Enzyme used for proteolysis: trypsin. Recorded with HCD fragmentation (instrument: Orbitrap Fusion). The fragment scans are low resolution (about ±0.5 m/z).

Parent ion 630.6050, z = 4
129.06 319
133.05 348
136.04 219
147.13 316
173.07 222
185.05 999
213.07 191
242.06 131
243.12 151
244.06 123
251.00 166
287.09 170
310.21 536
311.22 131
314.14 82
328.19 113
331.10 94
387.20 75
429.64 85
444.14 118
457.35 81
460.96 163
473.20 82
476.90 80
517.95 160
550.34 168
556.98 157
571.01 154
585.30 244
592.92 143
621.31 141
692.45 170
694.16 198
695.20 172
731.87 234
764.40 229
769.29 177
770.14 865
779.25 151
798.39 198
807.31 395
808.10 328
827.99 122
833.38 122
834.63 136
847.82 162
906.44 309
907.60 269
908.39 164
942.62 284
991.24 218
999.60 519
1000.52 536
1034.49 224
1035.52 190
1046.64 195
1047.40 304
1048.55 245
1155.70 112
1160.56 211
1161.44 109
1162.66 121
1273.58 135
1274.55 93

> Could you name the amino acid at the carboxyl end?
K (lysine).

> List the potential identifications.
VINTEGRVQFDLLQVLLRDYK
Chance of being right: 99%

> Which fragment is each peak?
185.05 (a2), 770.14 (b7 or y19³⁺), 310.21 (y2), 807.31 (y6 or b14²⁺), 129.06 (y1-H2O), 147.13 (y1), 906.44 (y7), 1034.49 (y8), 136.04 (imm(Y)), 798.39 (b14-H2O²⁺), 694.16 (y5), 1046.64 (y17²⁺), 213.07 (b2), 517.95 (y8²⁺), 621.31 (b11-H2O²⁺)

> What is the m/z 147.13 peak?
Peak m/z 147.13 -> y1: the last residue (K), charge 1+.

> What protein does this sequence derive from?
DNA polymerase (pold1.L, Q642R8), residues 453 to 473; number of other genes with the same peptide: 2.

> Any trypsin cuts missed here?
2, C-terminal to R7 and R18.